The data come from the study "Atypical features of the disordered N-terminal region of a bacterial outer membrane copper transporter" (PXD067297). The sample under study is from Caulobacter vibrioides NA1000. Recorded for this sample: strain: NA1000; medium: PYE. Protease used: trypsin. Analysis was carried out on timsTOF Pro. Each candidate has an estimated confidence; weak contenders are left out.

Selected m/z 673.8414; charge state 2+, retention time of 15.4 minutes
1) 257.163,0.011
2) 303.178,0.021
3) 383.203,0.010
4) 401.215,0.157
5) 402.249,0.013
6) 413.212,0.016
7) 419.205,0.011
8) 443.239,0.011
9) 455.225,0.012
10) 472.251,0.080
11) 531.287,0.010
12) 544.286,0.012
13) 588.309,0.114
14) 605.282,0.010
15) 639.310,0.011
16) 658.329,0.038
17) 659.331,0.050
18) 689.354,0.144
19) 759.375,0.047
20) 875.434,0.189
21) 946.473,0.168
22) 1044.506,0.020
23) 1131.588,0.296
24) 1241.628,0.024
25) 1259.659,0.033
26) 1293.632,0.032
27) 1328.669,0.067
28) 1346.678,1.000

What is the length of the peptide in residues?
Residues: 12.

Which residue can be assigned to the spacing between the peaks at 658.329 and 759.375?
The distance between the peaks is 101.046, which fits the residue mass of threonine (T), 101.048.

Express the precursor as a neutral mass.
Using (m/z − 1.00728) × 2, the mass is 1345.668 Da.

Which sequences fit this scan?
- SQK[+57.0215]AWTGEVGAR: 90%

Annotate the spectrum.
* 257.163 = internal K[+57.0215]A
* 303.178 = y3
* 383.203 = b3-H2O
* 401.215 = b3
* 402.249 = y4
* 443.239 = internal K[+57.0215]AW
* 455.225 = b4-NH3
* 472.251 = b4
* 531.287 = y5
* 544.286 = internal K[+57.0215]AWT
* 588.309 = y6
* 658.329 = b5
* 689.354 = y7
* 759.375 = b6
* 875.434 = y8
* 946.473 = y9
* 1044.506 = b9
* 1131.588 = y10
* 1241.628 = y11-H2O
* 1259.659 = y11
* 1346.678 = precursor

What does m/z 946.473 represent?
Peak at m/z 946.473, assigned y9: the last 9 residues (AWTGEVGAR), charge 1+.

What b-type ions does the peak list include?
b3, b4, b5, b6 and b9.

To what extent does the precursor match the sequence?
With a calculated m/z of 673.8442, the error comes to -4.2 ppm.